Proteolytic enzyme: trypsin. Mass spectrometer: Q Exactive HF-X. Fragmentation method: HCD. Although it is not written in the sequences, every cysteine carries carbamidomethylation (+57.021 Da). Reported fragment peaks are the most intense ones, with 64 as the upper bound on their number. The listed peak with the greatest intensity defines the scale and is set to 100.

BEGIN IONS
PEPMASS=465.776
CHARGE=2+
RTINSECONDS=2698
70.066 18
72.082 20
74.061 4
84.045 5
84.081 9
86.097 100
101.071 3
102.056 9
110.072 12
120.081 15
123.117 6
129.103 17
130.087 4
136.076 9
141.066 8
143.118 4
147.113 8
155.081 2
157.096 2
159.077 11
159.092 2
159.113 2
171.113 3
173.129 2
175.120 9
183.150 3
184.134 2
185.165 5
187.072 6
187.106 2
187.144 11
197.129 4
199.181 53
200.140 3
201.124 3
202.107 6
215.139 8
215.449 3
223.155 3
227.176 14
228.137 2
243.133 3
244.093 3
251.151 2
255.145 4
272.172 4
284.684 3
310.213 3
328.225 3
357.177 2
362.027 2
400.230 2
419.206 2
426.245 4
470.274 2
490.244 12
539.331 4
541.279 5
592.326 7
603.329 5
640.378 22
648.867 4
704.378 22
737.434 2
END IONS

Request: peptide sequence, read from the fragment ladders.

In neutral form, the 2+ precursor at m/z 465.776 has a mass of 929.537 Da.

Start at 19.018 (water plus a proton) and follow the y series from the C-terminus:
y1 175.120: +156.102 = R
y2 272.172: +97.052 = P
y3 419.206: +147.034 = M(+15.99)
y4 490.244: +71.038 = A
y5 603.329: +113.085 = L/I
y6 704.378: +101.049 = T
From the last y ion to the intact peptide (MH+): 226.17 = tentatively L/I + L/I

b ladder, starting at 1.007 for a proton, read from the N-terminus:
b2 227.176: +226.169 = tentatively L/I + L/I
b3 328.225: +101.049 = T

Putting the steps together: [gap 226.169]TLAM(+15.99)PR. This is not a full sequence. L stands for leucine or isoleucine, which have the same mass.

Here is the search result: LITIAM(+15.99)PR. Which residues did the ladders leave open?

Gap 226.169 -> LI (226.168)
The peptide's calculated mass is 929.537 Da.

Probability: 0.99
Annotation: 86.097: imm. L/I, 199.181: a2, 640.378: y6-64, 704.378: y6, 70.066: imm. P, 227.176: b2, 490.244: y4, 187.144: int IT-28, 175.120: y1, 215.139: int IT, 603.329: y5, 272.172: y2, 74.061: imm. T, 426.245: y4-64, 255.145: y2-17, 197.129: int IT-18, 539.331: y5-64, 310.213: b3-18, 328.225: b3, 419.206: y3, 400.230: y7-18^2